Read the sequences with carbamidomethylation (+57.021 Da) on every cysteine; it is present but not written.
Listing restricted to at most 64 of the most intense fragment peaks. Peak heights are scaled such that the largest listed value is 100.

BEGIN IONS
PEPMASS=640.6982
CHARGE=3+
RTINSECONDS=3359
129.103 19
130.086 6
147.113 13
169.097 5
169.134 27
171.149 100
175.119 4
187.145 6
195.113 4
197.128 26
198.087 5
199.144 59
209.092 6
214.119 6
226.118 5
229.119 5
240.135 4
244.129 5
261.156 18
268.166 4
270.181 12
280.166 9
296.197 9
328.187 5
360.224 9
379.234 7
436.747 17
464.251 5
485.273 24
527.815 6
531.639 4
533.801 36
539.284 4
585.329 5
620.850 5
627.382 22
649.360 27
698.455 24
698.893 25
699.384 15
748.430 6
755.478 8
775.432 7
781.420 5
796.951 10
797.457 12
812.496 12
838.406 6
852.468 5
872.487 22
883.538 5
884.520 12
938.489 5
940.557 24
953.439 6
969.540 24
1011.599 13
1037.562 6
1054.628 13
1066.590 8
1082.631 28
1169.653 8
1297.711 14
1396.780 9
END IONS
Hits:
1. VVEPVVGADGIEKPAVVNK - 0.99
Calculated mass: 1919.0728 Da
Precursor mass error: -0.0 ppm
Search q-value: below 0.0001
From protein: Dihydrolipoamide acetyltransferase component of pyruvate dehydrogenase complex (LOC101257033, A0A3Q7IPV0)
Position in protein: 590-608
Taxon: Solanum lycopersicum
Explained peaks: y1 at 147.113 | y2 at 261.156 | y3 at 360.224 | y6 at 627.382 | y7 at 755.478 | y8 at 884.520 | y10 at 1054.628 | y10^2+ at 527.815 | y11 at 1169.653 | y11^2+ at 585.329 | y12^2+ at 620.850 | y13 at 1297.711 | y13^2+ at 649.360 | y14 at 1396.780 | y14^2+ at 698.893 | y15^2+ at 748.430 | y16^2+ at 796.951 | y16^3+ at 531.639 | b2 at 199.144 | b3 at 328.187 | y1-H2O at 129.103 | y1-NH3 at 130.086 | y2-NH3 at 244.129 | y17-H2O^2+ at 852.468 | a2 at 171.149 | internal PA at 169.097 | internal PV-CO at 169.134 | internal PV at 197.128 | internal VN at 214.119 | internal VE at 229.119 | internal PAV at 268.166 | internal PVV at 296.197 | internal PVVGAD at 539.284 | y16^2+ isotope at 797.457
Further peaks fit a co-eluting peptide: VVAAGANPVLITR (2+), giving y1 at 175.119 | b3 at 270.181 | y6 at 698.455 | y7 at 812.496 | y8 at 883.538 | y9 at 940.557 | y10 at 1011.599 | y11 at 1082.631

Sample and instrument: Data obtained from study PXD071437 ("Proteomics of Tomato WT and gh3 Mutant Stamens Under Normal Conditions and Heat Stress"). Material from Solanum lycopersicum was analysed. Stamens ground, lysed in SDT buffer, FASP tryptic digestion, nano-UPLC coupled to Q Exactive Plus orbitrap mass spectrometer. Conditions of this sample: strain: Micro-Tom; material: stamens from 10 mm floral buds. The proteins were cleaved with trypsin.